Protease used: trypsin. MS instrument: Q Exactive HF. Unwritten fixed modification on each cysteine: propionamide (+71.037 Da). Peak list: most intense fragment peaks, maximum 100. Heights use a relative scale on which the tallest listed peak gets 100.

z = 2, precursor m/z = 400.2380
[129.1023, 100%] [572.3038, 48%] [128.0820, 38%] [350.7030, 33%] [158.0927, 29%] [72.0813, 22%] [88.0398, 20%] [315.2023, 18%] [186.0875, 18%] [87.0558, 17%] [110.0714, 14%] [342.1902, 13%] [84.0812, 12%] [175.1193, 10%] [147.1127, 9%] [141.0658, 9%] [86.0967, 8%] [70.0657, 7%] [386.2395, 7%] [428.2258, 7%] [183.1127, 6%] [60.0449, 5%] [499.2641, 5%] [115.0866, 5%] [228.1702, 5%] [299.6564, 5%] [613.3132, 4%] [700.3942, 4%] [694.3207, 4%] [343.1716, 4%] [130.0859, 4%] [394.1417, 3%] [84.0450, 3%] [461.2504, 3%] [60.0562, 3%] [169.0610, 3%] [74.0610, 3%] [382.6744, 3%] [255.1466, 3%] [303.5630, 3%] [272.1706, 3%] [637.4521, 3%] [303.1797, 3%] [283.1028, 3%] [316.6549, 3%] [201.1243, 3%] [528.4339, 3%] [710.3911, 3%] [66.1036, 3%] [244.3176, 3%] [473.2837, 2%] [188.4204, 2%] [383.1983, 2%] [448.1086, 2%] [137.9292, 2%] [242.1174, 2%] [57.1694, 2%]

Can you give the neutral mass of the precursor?
With 1.00728 as the proton mass, (m/z − 1.00728) × 2 = 798.461 Da.

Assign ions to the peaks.
147.1127 y1, 315.2023 y3, 386.2395 y4, 572.3038 y6, 700.3942 y7, 350.7030 y7²⁺, 228.1702 b2, 129.1023 y1-H2O, 130.0859 y1-NH3, 201.1243 y2-NH3, 342.1902 y7-NH3²⁺, 70.0657 immonium P, 72.0813 immonium V, 84.0450 immonium E-H2O, 84.0812 immonium K-NH3

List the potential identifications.
1) VKGEAPAK	98%

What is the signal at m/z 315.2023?
m/z 315.2023 is assigned as y3, that is, the last 3 residues (PAK), charge 1+.

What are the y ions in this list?
y1, y3, y4, y6 and y7.

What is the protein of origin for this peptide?
Nucleotide sugar transporter SLC35D2 (SLC35D2, A2VE55), residues 12 to 19.